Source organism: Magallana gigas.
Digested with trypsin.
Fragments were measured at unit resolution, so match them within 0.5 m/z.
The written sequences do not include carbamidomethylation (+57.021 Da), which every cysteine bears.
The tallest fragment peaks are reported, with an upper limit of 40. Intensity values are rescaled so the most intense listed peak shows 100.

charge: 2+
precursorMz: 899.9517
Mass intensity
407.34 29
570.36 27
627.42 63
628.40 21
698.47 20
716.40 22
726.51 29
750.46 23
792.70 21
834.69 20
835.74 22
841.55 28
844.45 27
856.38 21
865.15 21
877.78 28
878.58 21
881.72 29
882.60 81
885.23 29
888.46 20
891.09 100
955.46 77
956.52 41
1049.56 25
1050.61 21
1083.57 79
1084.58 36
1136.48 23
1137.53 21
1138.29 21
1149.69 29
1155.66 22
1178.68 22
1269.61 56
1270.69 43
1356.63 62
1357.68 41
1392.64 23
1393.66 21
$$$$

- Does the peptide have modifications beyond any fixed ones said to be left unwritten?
  No modification to report.

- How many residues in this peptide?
  15 amino acid residues.

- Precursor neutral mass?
  By the relation M = (m/z − 1.00728) × 2, M is 1797.889 Da.

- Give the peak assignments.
  y3 +FIK = 407.34, y4 +Y = 570.36, y5 +G = 627.42, y6 +V = 726.51, y7 +D = 841.55, y8 +N = 955.46, y9 +Q = 1083.57, y10 +W = 1269.61, y11 +S = 1356.63, b6 = 716.40, b7 +Q = 844.45, b12 = 1392.64, b6-H2O = 698.47, b10-NH3 = 1155.66, prec-H2O++ = 891.09, y5 isotope = 628.40, y8 isotope = 956.52, y9 isotope = 1084.58, y10 isotope = 1270.69, y11 isotope = 1357.68, b12 isotope = 1393.66

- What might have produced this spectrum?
  LTDLSWQNDVGYFIK
How sure: 99%

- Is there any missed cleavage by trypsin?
  None present.

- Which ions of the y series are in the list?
  y3, y4, y5, y6, y7, y8, y9, y10 and y11.

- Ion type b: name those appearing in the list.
  b6, b7 and b12.

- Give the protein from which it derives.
  Uncharacterized protein (A0A8W8IVL7), residues 112 to 126 (other genes whose proteins hold it: 1).